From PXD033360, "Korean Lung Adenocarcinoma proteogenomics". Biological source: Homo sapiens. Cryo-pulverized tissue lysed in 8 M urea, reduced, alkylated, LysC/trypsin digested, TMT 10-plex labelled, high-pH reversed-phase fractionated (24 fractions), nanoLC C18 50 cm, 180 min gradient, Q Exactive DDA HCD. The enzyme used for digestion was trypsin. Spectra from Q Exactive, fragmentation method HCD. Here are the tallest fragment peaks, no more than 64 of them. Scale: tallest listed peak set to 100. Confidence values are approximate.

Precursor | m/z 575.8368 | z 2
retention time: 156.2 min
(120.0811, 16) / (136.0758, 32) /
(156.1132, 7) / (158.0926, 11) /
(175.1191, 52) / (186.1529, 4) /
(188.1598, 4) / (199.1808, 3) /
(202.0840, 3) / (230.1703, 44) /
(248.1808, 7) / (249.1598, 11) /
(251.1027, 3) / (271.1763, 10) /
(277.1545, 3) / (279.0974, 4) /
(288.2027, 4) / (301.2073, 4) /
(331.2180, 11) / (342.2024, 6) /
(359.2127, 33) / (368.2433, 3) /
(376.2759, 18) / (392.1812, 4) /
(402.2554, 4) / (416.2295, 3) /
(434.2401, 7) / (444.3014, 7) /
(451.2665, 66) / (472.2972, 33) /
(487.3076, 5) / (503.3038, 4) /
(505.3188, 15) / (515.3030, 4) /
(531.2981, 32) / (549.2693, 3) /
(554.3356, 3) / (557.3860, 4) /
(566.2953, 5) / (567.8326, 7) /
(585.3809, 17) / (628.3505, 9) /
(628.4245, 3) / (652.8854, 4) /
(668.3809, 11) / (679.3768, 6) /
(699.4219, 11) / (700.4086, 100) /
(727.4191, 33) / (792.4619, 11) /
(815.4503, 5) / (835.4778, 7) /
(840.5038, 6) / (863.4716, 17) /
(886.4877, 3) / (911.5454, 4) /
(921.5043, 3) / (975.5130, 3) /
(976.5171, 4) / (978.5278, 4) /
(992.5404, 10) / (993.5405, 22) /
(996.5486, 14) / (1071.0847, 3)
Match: [TMT6plex]-ELIDYLR
Reliability: 80%
Runners-up: [TMT6plex]-EILDYLR (15%)
The I/L forms fit the peaks equally well.
Ion assignments for the first candidate:
imm(Y): 136.0758
y1-NH3: 158.0926
y1: 175.1191
intact tag: 230.1703
internal YL-CO: 249.1598
internal DY-CO: 251.1027
y2-NH3: 271.1763
internal YL: 277.1545
internal DY: 279.0974
y2: 288.2027
a1: 331.2180
internal LID: 342.2024
b1: 359.2127
internal IDY: 392.1812
y3-NH3: 434.2401
a2: 444.3014
y3: 451.2665
b2: 472.2972
y4-NH3: 549.2693
a3: 557.3860
y4: 566.2953
b3: 585.3809
y5: 679.3768
b4: 700.4086
y6: 792.4619
a5: 835.4778
b5: 863.4716
Looks chimeric with: [TMT6plex]-ATEPVIAFYEK[TMT6plex] (3+, m/z 576.00): y1 376.2759, b2 402.2554, y2 505.3188, b3 531.2981, b4 628.3505, y3 668.3809, b5 727.4191, y4 815.4503, b6 840.5038, y5 886.4877, b7 911.5454